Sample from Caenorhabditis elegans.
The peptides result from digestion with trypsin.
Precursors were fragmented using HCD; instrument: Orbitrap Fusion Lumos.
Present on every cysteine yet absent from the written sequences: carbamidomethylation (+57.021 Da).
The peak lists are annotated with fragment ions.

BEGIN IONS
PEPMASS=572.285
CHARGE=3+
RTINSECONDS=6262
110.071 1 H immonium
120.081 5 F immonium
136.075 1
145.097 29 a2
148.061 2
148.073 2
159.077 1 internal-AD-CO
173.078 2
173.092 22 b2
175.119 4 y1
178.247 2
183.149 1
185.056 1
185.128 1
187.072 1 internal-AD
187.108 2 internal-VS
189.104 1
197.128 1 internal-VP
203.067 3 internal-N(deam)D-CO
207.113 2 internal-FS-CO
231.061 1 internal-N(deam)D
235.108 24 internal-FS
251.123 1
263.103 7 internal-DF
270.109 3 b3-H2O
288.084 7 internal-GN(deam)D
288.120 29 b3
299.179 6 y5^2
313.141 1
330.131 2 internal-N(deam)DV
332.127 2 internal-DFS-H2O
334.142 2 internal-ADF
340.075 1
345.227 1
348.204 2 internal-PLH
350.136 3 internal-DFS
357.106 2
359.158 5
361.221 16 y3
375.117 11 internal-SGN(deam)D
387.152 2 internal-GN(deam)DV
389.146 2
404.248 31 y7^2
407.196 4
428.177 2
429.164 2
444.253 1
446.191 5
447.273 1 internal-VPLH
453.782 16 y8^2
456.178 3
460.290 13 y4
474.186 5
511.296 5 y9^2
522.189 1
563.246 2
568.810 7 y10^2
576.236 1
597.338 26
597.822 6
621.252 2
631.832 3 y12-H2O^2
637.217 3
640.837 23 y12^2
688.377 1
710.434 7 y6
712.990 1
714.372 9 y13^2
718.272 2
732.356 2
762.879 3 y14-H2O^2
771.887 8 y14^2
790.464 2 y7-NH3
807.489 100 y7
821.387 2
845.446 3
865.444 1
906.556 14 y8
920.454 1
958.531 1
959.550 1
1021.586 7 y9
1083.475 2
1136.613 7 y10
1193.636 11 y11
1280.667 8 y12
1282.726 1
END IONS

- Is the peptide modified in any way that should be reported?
  Yes, the peptide carries deamidation on N7.

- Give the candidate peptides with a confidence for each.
  TADFSGN(deam)DVPLHVSVR
Estimated confidence: 99%
Alternative assignments: -

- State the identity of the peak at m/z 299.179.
  Peak at m/z 299.179, assigned y5^2: the last 5 residues (HVSVR), charge 2+.

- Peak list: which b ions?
  b2 and b3.

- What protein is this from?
  32 kDa beta-galactoside-binding lectin (lec-1, P36573), residues 48 to 63; the same sequence is also encoded elsewhere (other genes: 1).